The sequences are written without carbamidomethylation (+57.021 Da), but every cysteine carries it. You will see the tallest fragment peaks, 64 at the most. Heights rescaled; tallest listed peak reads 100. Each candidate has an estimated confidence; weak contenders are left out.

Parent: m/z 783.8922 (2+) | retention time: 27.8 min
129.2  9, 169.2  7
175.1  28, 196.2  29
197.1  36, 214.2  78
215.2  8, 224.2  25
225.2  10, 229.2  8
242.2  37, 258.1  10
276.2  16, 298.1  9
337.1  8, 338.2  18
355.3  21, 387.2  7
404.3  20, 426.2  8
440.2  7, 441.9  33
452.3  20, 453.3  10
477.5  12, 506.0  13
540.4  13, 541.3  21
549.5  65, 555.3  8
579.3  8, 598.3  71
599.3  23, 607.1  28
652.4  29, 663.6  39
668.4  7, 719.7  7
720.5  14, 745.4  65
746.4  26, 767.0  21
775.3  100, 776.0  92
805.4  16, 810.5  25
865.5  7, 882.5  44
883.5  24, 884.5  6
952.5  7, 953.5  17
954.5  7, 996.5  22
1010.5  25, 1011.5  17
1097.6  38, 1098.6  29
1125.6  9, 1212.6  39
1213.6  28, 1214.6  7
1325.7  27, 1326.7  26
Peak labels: 175.1 y1, 214.2 a2, 224.2 b2-H2O, 242.2 b2, 258.1 y2-H2O, 276.2 y2, 337.1 b3-H2O, 338.2 b3-NH3, 355.3 b3, 387.2 y3-NH3, 404.3 y3, 441.9 y7++, 452.3 b4-H2O, 477.5 y8++, 506.0 y9++, 540.4 b5-NH3 or y10-H2O++, 541.3 y4, 549.5 y10++, 598.3 y5, 599.3 y5 isotope, 607.1 y11++, 663.6 y12++, 668.4 b7-NH3, 745.4 y6, 746.4 y6 isotope, 775.3 precursor-H2O++, 805.4 b8-NH3, 865.5 y7-NH3, 882.5 y7, 883.5 y7 isotope, 952.5 b9-NH3, 953.5 y8, 954.5 y8 isotope, 1010.5 y9, 1011.5 y9 isotope, 1097.6 y10, 1098.6 y10 isotope, 1212.6 y11, 1213.6 y11 isotope, 1325.7 y12, 1326.7 y12 isotope
Leading candidate: QLLDSGAHFGHQTR [almost certain]
PTMs: none; Formula: C67H103N23O21; Calculated monoisotopic mass: 1565.7699 Da; Error: -0.0 ppm; Intensity explained: 75%; Bond coverage: 12 of 13; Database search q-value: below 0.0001; Protein: Small ribosomal subunit protein uS2 (rpsB, A0QVB8); Residues: 8-21; Neutral mass: 1565.770 Da; Order not fixed by the main ion series: Q1-L2

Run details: Source organism: Mycolicibacterium smegmatis. Whole-cell proteomics of Mycobacterium smegmatis wild type and a nagA deletion mutant grown in 7H9 medium to mid-exponential phase. The study asks how loss of the GlcNAc-6-P deacetylase NagA changes cell wall related protein abundance. Recorded for this sample: material: whole cells; medium: Middlebrook 7H9; time: mid-exponential phase (OD600 0.8); genotype: nagA deletion mutant. Enzyme: trypsin. Instrument | Orbitrap Fusion. Expect fragment mass errors of up to 0.5 m/z.